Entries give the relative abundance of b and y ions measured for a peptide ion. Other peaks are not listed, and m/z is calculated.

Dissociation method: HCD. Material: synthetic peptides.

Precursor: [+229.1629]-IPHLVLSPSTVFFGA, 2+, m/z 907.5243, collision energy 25
294.145	60	y3
343.254	70	b1
441.213	50	y4
495.321	80	b7++
587.363	50	b9++
637.887	170	b10++
687.421	569	b11++
690.450	60	b4
760.956	999	b12++
789.518	130	b5
825.414	100	y8
834.490	310	b13++
863.000	190	b14++
902.602	200	b6
989.635	210	b7
1373.835	60	b11
1520.904	50	b12

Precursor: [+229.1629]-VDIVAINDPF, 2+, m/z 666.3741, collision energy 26
263.139	719	y2
378.166	120	y3
557.350	50	b3
656.418	220	b4
727.455	400	b5
840.539	270	b6
954.582	200	b7
1069.609	999	b8

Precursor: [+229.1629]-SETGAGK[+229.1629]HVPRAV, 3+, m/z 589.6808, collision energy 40
317.202	130	b1
442.277	519	y4
446.245	270	b2
541.346	210	y5
545.319	519	b7++
604.314	100	b4
610.875	180	y10++
613.848	999	b8++
661.399	290	y11++
663.383	450	b9++
678.405	170	y6
725.920	140	y12++
1220.743	60	y10

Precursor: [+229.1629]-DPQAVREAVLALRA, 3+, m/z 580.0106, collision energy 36
359.240	143	y3
430.277	285	y4
448.761	285	b6++
513.282	285	b7++
543.361	571	y5
548.801	143	b8++
598.335	571	b9++
641.346	571	b4
654.877	714	b10++
690.396	999	b11++
713.467	285	y7
746.938	285	b12++
842.509	285	y8

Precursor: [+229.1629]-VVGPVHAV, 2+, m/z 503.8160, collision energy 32
189.123	30	y2
290.166	10	y6++
326.182	250	y3
329.239	70	b1
409.758	749	b6++
428.307	70	b2
445.276	250	b7++
485.328	150	b3
579.325	10	y6
582.381	40	b4
678.393	20	y7
681.450	999	b5
818.509	30	b6

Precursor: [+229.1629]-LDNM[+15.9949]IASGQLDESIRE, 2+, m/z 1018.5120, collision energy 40
304.162	110	y2
343.254	340	b1
417.246	90	y3
458.281	999	b2
504.278	490	y4
572.324	420	b3
633.320	799	y5
719.360	80	b4
748.347	70	y6
832.444	40	b5
861.431	40	y7
903.481	40	b6
989.490	20	y8
1046.511	120	y9
1047.534	40	b8
1133.543	80	y10
1204.580	110	y11
1317.664	60	y12